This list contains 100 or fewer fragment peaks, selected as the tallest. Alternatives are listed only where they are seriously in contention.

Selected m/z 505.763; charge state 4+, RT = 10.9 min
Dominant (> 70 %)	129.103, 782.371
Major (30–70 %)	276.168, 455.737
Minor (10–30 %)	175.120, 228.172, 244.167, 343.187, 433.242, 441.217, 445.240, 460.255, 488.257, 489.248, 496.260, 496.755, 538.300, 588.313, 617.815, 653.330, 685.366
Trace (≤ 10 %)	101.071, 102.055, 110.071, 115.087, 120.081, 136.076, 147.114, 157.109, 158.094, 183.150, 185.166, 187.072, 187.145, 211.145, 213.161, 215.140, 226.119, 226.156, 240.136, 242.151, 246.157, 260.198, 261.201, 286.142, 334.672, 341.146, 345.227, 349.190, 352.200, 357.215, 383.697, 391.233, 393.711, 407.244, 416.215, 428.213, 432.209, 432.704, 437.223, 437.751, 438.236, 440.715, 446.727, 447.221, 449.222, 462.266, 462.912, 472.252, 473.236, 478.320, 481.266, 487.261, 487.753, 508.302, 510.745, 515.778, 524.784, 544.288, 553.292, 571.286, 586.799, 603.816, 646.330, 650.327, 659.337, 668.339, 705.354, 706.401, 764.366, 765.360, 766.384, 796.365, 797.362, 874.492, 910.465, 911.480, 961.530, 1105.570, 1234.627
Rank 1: TLHRPTPASSGETPQDVAR [99%]
Modifications: none
Theoretical neutral mass: 2019.0134 Da
Share of listed intensity explained: 26%
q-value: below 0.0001
Protein match: quinolinate synthase (nadA, Q72B30)
Residues: 2-20
Fragment annotation:
175.120,y1
246.157,y2
345.227,y3
460.255,y4
588.313,y5
685.366,y6
343.187,y6++
393.711,y7++
215.140,b2
352.200,b3
508.302,b4
706.401,b6
874.492,b8
437.751,b8++
961.530,b9
481.266,b9++
524.784,b10++
553.292,b11++
1234.627,b12
617.815,b12++
668.339,b13++
157.109,y1-H2O
158.094,y1-NH3
571.286,y5-NH3
334.672,y6-NH3++
449.222,y8-H2O++
515.778,b10-H2O++
544.288,b11-H2O++
659.337,b13-H2O++
187.145,a2
286.142,internal DVA
341.146,internal PQD
101.071,imm. Q
102.055,imm. E
110.071,imm. H

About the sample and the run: The study covers Nitratidesulfovibrio vulgaris str. Hildenborough and Methanococcus maripaludis S2. Experimental condition: material: whole cells; medium: CCMA medium, anaerobic, 37 °C; time: stationary phase. Digestion: trypsin. MS/MS on Orbitrap Exploris 480, fragmentation by HCD.